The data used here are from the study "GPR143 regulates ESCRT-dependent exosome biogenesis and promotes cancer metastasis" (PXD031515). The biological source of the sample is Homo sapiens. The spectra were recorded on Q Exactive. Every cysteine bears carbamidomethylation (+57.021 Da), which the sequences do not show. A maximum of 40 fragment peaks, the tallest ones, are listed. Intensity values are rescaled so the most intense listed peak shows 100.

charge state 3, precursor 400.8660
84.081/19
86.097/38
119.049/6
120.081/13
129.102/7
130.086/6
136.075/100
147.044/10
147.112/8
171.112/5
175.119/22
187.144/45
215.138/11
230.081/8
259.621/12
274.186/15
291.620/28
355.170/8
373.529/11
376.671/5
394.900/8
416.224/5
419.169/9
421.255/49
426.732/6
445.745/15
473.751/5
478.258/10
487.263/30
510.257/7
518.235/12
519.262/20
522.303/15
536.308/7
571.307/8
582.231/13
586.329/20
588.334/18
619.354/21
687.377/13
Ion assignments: 175.119 [y_1]; 274.186 [y_2]; 421.255 [y_3]; 522.303 [y_4]; 619.354 [y_5]; 445.745 [y_7^2]; 519.262 [y_8^2]; 582.231 [b_4]; 291.620 [b_4^2]; 487.263 [y_8-CH4SO^2]; 510.257 [y_8-H2O^2]; 518.235 [b_4-CH4SO]; 419.169 [int M[+15.9949]RD]; 120.081 [imm. F]; 136.075 [imm. Y]
Best candidate: YM[+15.9949]RDPTFVR, probability 0.99
Molecular formula: C53H81N15O15S; Intensity explained: 55%; Bonds covered: 7 of 8; Precursor neutral mass: 1199.576 Da; Order taken from the database: R3-D4